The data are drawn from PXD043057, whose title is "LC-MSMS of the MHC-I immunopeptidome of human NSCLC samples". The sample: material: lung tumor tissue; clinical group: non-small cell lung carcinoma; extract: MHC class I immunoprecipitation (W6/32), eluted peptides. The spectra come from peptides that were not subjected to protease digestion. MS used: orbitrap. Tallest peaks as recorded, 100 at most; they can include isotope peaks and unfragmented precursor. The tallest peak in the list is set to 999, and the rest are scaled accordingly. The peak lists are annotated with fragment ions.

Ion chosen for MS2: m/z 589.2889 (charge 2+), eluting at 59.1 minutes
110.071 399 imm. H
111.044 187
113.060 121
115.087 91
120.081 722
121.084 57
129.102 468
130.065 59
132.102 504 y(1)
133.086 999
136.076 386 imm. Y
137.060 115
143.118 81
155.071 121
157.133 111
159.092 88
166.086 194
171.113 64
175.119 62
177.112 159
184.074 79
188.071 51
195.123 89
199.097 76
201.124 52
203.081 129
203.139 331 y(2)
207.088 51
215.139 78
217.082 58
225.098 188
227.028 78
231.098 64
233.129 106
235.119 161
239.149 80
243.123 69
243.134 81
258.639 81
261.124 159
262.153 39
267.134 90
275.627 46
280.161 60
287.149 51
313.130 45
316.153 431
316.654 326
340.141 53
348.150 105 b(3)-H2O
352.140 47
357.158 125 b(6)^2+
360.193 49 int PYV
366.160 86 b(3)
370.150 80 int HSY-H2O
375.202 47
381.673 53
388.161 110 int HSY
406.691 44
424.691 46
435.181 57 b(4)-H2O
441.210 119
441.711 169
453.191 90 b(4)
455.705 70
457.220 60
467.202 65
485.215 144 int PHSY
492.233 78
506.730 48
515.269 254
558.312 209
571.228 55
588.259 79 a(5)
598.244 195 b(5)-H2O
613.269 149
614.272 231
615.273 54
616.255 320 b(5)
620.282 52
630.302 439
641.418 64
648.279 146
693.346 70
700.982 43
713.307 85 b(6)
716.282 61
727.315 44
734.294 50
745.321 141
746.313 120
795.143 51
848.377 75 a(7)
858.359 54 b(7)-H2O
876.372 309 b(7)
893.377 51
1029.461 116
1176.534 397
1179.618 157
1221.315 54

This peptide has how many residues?
Its length is 10 residues.

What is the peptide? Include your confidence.
MPHSYPYVAL (confidence 99%)

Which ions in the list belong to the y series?
y1 and y2.